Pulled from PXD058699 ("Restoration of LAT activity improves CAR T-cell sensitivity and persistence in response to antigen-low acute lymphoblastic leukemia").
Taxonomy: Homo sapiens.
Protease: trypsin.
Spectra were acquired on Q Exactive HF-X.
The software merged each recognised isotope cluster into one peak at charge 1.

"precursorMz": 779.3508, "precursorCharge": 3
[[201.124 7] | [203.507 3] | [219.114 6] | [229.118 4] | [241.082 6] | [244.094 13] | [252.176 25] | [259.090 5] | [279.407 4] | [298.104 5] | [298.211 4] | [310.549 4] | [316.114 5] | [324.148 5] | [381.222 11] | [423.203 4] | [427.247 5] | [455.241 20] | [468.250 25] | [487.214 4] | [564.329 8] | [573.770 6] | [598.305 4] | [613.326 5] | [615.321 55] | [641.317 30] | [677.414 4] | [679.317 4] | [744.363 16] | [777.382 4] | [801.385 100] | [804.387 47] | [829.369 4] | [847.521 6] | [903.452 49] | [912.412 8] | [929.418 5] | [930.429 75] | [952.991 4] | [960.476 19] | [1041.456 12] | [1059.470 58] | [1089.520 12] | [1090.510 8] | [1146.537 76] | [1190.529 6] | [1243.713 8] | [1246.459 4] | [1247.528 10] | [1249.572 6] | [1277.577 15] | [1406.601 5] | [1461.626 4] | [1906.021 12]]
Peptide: AFVHWYVGEGMEEGEFSEAR[Label:13C(6)] (very high, 99%)
Calculated monoisotopic mass: 2335.0311 Da
Intensity explained: 86%
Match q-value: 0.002
Measured neutral mass: 2335.031 Da
Order not shown by the fragments: A1-F2, V3-H4, A19-R20
Explained peaks:
y2 252.176
y3 381.222
y4 468.250
y5 615.321
y6 744.363
y7 801.385
y8 930.429
y9 1059.470
y10 1190.529
y11 1247.528
b2 219.114
b4 455.241
b5 641.317
b6 804.387
b7 903.452
b8 960.476
b9 1089.520
b10 1146.537
b10++ 573.770
b11 1277.577
b12 1406.601
y8-H2O 912.412
y9-H2O 1041.456
a4 427.247
a5 613.326
int(EE-H2O) 241.082
int(GEG) 244.094
int(EE) 259.090
int(EEG-H2O) 298.104
int(EEG) 316.114
int(HW) 324.148